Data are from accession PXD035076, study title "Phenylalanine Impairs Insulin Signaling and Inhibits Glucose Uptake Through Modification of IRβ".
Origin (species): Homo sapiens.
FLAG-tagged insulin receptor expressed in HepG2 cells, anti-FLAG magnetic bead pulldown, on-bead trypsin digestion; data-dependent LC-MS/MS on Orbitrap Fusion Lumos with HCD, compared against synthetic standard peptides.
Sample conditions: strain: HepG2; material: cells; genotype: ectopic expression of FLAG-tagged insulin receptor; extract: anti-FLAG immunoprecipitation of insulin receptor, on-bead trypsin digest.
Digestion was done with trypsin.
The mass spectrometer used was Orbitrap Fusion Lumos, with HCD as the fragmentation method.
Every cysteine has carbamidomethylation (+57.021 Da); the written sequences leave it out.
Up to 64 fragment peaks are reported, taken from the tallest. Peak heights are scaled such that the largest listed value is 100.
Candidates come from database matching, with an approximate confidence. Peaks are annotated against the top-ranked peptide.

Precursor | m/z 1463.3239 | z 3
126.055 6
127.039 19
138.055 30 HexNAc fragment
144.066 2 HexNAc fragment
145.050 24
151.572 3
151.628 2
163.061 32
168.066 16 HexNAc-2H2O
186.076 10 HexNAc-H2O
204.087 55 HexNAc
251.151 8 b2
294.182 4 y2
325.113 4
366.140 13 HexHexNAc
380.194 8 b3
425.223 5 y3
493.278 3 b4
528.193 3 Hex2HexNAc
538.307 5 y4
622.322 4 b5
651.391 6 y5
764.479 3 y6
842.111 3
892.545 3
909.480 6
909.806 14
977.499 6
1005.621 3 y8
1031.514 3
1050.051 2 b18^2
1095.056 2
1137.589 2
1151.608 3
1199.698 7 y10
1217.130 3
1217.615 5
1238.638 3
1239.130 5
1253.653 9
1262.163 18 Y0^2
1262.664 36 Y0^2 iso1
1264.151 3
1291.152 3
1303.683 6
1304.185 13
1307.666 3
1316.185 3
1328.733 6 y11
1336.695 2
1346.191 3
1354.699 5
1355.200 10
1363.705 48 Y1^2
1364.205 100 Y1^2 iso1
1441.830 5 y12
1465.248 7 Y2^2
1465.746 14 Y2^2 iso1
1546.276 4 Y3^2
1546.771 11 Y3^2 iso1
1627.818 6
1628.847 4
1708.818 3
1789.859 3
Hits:
1) LHELEN[Glycan:HexNAc2Hex9]CSVIEGHLQILLMFK, 0.90
Formula: C183H299N31O87S2 | Mass error: +3.0 ppm | Bonds covered: 13 of 20 | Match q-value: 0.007 | From protein: Insulin receptor (INSR, P06213) | Protein's organism: Homo sapiens | Measured neutral mass: 4386.950 Da